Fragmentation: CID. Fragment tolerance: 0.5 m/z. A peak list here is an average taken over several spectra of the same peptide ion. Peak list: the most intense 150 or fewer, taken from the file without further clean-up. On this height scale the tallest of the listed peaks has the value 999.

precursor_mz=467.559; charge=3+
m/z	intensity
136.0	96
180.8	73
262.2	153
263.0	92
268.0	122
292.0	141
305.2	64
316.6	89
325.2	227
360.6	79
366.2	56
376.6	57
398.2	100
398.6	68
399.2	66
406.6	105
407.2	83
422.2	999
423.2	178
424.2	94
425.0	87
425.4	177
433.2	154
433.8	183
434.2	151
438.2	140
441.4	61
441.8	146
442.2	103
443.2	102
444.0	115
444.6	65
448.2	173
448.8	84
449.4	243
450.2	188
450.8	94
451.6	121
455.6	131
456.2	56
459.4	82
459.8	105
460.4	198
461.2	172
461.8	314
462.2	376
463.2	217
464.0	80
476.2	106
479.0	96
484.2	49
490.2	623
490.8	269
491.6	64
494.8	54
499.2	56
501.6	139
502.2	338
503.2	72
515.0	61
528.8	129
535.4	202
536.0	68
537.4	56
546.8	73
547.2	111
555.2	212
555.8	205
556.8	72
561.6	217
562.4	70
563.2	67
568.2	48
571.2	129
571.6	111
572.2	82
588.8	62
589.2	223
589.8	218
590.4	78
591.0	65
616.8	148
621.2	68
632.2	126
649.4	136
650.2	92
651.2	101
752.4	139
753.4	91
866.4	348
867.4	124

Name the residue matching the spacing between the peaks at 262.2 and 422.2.
The spacing of 160.0 matches cysteine (C) with carbamidomethylation, whose residue mass is 160.0.

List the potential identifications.
YQPISYNLC[+57.0215]SR
Confidence: very high
Competing matches: none in contention

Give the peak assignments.
262.2,y2
422.2,y3
535.4,y4
649.4,y5
325.2,y5^2
406.6,y6^2
555.2,y9^2
292.0,b2
502.2,b4
589.2,b5
752.4,b6
866.4,b7
433.8,b7^2
490.2,b8^2
484.2,b4-18
461.8,precursor-18^3
423.2,y3 13C
503.2,b4 13C
867.4,b7 13C

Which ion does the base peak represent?
m/z 422.2: y3, the last 3 residues (CSR), charge 1+.

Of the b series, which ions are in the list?
b2, b4, b5, b6, b7 and b8.

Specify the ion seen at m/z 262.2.
m/z 262.2 is assigned as y2, that is, the last 2 residues (SR), charge 1+.